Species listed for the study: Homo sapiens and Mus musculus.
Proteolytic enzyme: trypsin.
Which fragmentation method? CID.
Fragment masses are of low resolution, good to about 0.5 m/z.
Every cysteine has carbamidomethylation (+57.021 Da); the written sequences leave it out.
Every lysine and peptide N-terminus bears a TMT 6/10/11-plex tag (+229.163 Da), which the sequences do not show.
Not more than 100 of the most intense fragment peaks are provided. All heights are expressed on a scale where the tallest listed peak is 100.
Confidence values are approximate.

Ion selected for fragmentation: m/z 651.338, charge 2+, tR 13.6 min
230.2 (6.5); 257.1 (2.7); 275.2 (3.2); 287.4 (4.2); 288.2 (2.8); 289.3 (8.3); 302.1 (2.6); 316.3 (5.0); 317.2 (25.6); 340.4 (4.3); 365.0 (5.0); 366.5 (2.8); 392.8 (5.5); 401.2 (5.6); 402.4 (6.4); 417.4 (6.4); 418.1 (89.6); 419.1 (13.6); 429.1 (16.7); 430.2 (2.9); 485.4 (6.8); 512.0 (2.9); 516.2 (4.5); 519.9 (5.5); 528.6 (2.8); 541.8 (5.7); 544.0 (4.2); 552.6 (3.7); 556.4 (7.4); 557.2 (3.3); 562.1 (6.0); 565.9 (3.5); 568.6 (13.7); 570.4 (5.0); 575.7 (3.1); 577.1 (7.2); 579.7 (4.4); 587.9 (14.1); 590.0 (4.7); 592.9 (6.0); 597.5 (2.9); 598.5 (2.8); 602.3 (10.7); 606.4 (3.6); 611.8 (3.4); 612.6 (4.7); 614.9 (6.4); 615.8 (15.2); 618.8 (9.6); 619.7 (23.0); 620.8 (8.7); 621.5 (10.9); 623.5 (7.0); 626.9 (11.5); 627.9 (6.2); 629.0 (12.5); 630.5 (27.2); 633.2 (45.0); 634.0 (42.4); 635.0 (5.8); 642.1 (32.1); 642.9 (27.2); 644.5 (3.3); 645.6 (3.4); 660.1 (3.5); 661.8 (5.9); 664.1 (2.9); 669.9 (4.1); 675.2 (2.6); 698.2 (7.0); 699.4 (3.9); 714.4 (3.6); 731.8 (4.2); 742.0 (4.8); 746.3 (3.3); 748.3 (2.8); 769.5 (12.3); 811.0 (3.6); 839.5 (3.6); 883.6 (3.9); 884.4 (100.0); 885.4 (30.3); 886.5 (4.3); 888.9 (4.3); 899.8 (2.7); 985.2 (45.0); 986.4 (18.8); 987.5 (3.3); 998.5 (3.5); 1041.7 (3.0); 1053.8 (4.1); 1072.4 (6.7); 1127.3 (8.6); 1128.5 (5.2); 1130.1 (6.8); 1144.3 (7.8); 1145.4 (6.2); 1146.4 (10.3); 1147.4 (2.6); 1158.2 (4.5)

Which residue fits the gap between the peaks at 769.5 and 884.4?
Peak-to-peak difference 114.9; matches aspartate (D), residue mass 115.0.

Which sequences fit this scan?
SPAAAAADGGER [confident]

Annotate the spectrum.
ion	m/z
y4	418.1
y7 +AAD	675.2
y8 +A	746.3
y11 +PAA	985.2
b1 +S	317.2
b4 +PAA	556.4
b6 +AA	698.2
b7 +A	769.5
b8 +D	884.4
b10 +GG	998.5
b11 +E	1127.3
a1	289.3
p-H2O++	642.1
y4 M+1	419.1
b4 M+1	557.2
b6 M+1	699.4
b8 M+1	885.4
b11 M+1	1128.5